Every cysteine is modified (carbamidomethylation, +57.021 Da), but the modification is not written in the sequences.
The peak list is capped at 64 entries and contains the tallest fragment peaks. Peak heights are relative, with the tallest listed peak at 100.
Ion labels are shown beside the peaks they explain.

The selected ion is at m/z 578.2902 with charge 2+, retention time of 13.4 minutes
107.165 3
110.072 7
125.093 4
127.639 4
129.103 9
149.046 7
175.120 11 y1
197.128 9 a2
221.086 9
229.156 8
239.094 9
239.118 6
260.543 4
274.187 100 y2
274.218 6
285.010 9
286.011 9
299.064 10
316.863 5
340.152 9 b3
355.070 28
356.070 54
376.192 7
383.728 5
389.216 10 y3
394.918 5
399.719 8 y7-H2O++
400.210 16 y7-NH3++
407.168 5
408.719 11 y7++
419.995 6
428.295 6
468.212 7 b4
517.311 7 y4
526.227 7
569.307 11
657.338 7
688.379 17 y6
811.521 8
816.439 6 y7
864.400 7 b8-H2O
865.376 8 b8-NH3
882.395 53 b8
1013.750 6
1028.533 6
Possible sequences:
* (-17.03)-QLDQGNKDVR (99%)
Calculated monoisotopic mass: 1154.5680 Da; Matched intensity: 51%; Cleavages seen: 6 of 9; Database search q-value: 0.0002; From protein: Spartin (SPART, Q8N0X7); Protein positions: 371-380; Organism: Homo sapiens; Residues the ladder does not order: Q1-D3, G5-N6

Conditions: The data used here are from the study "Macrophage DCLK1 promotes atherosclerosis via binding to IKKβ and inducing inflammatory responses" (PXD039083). The sample was taken from Homo sapiens. Sample details: strain: HEK293T; material: cell lysate immunoprecipitate; genotype: Flag-DCLK1 overexpression; extract: co-immunoprecipitation. Protease used: trypsin. Measured on Q Exactive Plus (HCD).